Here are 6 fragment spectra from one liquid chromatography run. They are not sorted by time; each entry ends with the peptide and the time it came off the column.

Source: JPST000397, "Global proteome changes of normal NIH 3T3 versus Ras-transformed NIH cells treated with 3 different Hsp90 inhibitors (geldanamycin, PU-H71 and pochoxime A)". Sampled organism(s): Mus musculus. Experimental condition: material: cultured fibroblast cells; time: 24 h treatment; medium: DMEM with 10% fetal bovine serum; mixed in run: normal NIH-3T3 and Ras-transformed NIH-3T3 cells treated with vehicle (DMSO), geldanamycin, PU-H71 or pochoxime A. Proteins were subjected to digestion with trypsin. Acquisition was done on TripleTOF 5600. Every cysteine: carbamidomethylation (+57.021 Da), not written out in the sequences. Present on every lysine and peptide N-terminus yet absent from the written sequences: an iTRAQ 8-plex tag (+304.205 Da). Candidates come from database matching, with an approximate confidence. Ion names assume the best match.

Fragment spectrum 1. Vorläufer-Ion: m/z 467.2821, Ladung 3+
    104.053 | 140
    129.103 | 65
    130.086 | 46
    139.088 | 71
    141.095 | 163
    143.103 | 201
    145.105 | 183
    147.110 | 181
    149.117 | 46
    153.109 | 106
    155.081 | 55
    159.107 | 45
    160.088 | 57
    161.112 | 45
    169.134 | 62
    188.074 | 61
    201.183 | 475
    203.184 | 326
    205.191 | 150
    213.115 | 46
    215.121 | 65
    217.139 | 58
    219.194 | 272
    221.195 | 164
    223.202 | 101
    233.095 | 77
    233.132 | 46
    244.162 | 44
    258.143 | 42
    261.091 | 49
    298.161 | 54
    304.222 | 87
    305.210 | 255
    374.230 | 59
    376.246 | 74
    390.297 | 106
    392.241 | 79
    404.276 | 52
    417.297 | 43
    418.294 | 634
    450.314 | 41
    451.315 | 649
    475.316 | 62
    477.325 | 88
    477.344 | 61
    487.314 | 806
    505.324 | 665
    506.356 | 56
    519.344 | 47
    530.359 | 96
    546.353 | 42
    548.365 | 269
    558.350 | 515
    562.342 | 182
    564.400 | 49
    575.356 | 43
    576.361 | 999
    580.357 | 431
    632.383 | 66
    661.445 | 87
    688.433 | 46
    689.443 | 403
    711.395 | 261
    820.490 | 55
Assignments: [(451.315, "y1 +K"), (580.357, "y2 +E"), (711.395, "y3 +M"), (418.294, "b1 +L"), (505.324, "b2 +S"), (576.361, "b3 +A"), (689.443, "b4 +I"), (820.490, "b5 +M"), (562.342, "y2-H2O"), (487.314, "b2-H2O"), (558.350, "b3-H2O"), (390.297, "a1"), (477.325, "a2"), (548.365, "a3"), (104.053, "immonium M"), (305.210, "intact tag")]
Plausible peptides:
#1 LSAIMEK (firm, 99%)
tR = 34.2 min

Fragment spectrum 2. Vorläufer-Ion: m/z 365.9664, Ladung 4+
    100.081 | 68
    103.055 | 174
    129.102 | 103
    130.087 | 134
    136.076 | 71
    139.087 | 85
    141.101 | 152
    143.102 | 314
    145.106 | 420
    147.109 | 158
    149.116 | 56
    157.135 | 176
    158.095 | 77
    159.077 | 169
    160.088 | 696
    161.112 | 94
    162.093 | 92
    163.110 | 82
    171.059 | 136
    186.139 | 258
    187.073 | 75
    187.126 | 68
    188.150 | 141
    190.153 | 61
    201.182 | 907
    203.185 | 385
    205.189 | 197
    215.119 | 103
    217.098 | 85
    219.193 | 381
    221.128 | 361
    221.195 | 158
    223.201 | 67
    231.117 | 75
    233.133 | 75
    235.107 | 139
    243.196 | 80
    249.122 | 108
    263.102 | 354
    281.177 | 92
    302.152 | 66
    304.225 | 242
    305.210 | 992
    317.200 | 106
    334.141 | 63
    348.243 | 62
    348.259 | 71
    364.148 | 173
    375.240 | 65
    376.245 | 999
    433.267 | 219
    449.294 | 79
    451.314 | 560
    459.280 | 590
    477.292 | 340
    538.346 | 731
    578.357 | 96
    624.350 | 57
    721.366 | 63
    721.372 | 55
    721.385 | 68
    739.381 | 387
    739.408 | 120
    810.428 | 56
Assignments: [(451.314, "y1 +K"), (538.346, "y2 +S"), (376.245, "b1 +A"), (477.292, "b2 +T"), (624.350, "b3 +F"), (739.381, "b4 +D"), (810.428, "b5 +A"), (459.280, "b2-H2O"), (721.385, "b4-H2O"), (449.294, "a2"), (364.148, "internal TFD"), (305.210, "intact tag")]
Plausible peptides:
#1 ATFDAISK (firm, 99%)
tR = 24.7 min

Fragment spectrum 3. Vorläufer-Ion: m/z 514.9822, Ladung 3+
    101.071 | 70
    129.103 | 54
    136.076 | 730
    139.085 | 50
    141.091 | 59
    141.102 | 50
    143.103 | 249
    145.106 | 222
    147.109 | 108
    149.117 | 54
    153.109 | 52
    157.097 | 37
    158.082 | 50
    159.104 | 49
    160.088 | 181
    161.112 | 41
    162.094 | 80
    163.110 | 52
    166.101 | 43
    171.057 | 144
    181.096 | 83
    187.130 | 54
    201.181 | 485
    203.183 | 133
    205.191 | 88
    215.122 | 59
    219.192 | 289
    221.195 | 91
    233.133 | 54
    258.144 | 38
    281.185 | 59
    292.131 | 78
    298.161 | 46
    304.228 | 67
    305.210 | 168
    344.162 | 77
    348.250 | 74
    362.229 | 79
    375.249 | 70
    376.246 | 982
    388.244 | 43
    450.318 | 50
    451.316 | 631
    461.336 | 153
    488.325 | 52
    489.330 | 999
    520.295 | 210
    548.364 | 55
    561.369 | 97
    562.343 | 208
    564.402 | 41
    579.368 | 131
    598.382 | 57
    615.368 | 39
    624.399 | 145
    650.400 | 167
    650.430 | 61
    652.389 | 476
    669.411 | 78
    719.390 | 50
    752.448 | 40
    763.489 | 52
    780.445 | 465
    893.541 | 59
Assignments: [(451.316, "y1 +K"), (579.368, "y2 +Q"), (650.400, "y3 +A"), (763.489, "y4 +L"), (376.246, "b1 +A"), (489.330, "b2 +L"), (652.389, "b3 +Y"), (780.445, "b4 +Q"), (893.541, "b5 +L"), (562.343, "y2-NH3"), (348.250, "a1"), (461.336, "a2"), (624.399, "a3"), (752.448, "a4"), (101.071, "immonium Q"), (136.076, "immonium Y"), (305.210, "intact tag")]
Plausible peptides:
#1 ALYQLAQK (firm, 99%)
tR = 31.6 min

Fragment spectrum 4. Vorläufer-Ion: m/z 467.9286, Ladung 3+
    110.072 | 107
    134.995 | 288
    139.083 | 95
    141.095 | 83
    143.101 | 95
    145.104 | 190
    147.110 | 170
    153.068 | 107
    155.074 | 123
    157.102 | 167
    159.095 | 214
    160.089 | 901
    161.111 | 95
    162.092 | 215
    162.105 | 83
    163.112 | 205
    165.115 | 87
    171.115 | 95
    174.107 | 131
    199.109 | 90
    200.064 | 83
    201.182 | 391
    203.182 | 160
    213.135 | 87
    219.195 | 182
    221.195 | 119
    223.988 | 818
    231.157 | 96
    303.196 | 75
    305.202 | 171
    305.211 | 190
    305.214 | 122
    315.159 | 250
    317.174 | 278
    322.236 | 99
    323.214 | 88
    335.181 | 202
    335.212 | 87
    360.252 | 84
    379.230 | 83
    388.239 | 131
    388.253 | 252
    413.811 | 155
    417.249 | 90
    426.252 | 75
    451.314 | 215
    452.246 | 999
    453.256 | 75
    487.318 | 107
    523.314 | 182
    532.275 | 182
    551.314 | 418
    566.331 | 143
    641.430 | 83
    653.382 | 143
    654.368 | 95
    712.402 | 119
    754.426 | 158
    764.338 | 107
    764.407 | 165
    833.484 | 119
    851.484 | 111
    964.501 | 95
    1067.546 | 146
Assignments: [(451.314, "y1 +K"), (653.382, "y3 +SD"), (754.426, "y4 +T"), (851.484, "y5 +P"), (452.246, "b1 +M(ox)"), (551.314, "b2 +V"), (487.318, "b2-CH4SO"), (523.314, "a2"), (305.211, "intact tag")]
Plausible peptides:
#1 M(ox)VPTSDK (firm, 99%)
tR = 12.9 min

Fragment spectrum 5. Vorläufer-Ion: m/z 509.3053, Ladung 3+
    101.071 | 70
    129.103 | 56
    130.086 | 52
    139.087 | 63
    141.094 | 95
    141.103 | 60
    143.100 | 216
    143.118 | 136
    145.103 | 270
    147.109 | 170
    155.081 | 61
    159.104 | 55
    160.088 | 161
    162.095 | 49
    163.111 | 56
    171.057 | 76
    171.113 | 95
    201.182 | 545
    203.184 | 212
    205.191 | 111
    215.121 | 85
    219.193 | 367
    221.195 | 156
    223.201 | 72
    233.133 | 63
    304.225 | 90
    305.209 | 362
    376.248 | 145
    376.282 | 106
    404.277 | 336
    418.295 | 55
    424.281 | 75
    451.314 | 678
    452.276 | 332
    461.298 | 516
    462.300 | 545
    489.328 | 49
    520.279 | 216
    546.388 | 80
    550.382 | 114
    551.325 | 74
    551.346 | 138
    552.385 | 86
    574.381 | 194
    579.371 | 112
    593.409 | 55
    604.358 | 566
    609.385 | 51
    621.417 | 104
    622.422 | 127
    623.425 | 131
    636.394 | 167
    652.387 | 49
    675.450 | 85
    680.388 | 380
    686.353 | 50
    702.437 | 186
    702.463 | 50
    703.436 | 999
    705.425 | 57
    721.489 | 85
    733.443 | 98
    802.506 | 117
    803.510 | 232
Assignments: [(451.314, "y1 +K"), (579.371, "y2 +Q"), (636.394, "y3 +G"), (733.443, "y4 +P"), (452.276, "b1 +F"), (551.346, "b2 +V"), (680.388, "b3 +E"), (424.281, "a1"), (652.387, "a3"), (101.071, "immonium Q"), (305.209, "intact tag")]
Plausible peptides:
#1 FVEIPGQK (firm, 99%)
tR = 29.4 min

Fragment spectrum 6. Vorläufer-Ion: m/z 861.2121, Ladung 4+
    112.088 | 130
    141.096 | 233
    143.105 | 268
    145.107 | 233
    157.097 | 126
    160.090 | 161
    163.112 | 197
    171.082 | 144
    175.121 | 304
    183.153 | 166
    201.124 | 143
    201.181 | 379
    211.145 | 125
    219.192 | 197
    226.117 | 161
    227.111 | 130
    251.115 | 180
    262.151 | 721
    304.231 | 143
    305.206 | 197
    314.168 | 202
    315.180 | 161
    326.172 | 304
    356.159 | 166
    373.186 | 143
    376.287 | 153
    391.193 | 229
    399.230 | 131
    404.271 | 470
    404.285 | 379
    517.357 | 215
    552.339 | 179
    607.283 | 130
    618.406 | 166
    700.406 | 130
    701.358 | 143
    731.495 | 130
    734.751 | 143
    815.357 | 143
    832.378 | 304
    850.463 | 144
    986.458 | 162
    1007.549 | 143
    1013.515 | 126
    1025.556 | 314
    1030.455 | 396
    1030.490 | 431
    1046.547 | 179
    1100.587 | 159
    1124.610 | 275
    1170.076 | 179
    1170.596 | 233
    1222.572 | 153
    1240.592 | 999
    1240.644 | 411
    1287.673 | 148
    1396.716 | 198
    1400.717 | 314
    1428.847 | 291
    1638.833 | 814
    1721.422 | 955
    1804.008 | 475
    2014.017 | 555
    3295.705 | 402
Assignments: [(175.121, "y1 +R"), (262.151, "y2 +S"), (391.193, "y3 +E"), (832.378, "y7"), (1030.490, "y9 +PT"), (1240.592, "y11 +PL"), (1396.716, "y12 +R"), (1638.833, "y14 +LE"), (2014.017, "y17 +FLD"), (1170.076, "y20(2+) +PLD"), (1013.515, "y26(3+)"), (404.285, "b1 +V"), (517.357, "b2 +L"), (618.406, "b3 +T"), (731.495, "b4 +L"), (552.339, "b7(2+) +SER"), (1428.847, "b10 +PLD"), (1804.008, "b13 +FLD"), (734.751, "b16(3+) +LER"), (373.186, "y3-H2O"), (815.357, "y7-NH3"), (376.287, "a1"), (1721.422, "prec(2+)"), (201.124, "internal LS"), (211.145, "internal PL"), (226.117, "internal PQ"), (326.172, "internal PLD"), (112.088, "immonium R-NH3")]
Plausible peptides:
#1 VLTLSERPLDFLDLERPLPTPQSEESR (firm, 99%)
tR = 48.7 min